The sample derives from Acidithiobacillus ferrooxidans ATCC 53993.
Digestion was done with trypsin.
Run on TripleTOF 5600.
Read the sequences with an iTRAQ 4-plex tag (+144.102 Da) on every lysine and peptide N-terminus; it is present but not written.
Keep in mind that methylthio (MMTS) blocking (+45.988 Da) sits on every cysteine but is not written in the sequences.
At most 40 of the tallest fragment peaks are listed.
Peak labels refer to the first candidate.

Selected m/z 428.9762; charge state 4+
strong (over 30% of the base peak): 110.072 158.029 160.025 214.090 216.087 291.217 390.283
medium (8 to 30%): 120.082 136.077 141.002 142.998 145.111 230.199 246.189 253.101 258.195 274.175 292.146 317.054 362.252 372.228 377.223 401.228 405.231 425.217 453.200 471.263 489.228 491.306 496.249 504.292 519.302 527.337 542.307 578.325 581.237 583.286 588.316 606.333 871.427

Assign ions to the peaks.
y1 +K at 291.217; y2 +V at 390.283; y3 +H at 527.337; b1 +L at 258.195; b3 +NF at 519.302; b4 +S at 606.333; b4-H2O at 588.316; a1 at 230.199; a3 at 491.306; imm(H) at 110.072; imm(F) at 120.082

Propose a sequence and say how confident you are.
LNFSHGAAEDHVK
Assignment confidence: almost certain

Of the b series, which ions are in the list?
b1, b3 and b4.